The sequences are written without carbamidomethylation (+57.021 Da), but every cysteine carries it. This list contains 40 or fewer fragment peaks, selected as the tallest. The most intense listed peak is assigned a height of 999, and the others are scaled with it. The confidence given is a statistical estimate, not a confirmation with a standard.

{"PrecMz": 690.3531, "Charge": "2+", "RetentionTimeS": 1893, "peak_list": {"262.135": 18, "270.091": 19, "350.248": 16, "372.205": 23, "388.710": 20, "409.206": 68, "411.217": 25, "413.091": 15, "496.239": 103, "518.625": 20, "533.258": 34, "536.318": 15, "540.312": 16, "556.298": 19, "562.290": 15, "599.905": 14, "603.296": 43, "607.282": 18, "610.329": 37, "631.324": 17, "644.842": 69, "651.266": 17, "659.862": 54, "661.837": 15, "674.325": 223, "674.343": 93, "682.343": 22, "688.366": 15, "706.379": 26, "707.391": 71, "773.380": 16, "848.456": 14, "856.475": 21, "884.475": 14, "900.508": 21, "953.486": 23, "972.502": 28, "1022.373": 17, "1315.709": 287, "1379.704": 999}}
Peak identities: 262.14 y2 +DK; 409.21 y3 +F; 496.24 y4 +S; 706.38 y6 +PL; 848.46 y8 +AA; 603.30 b5; 674.33 b6 +A; 884.48 b8 +PL; 688.37 y6-H2O; 610.33 b6-CH4SO; 953.49 b9-H2O; 856.48 a8; 1379.70 prec
First choice: M[Oxidation]RLDAAPLSFDK
Confidence in the match: almost certain
Molecular formula: C60H98N16O19S; Matched intensity: 62%; Backbone bonds with an ion: 6 of 11; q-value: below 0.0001; Protein match: Polyferredoxin protein fixG (fixG, A0A0H3C861); Protein positions: 158-169; Neutral mass: 1378.692 Da

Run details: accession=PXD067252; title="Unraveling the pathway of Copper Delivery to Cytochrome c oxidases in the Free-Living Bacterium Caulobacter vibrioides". Sample from Caulobacter vibrioides NA1000. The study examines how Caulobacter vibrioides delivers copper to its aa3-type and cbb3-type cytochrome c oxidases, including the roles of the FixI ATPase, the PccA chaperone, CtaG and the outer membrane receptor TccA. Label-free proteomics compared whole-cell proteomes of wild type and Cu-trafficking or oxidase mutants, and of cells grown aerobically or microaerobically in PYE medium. Peptides were produced with trypsin as the protease. Mass spectrometer: timsTOF Pro.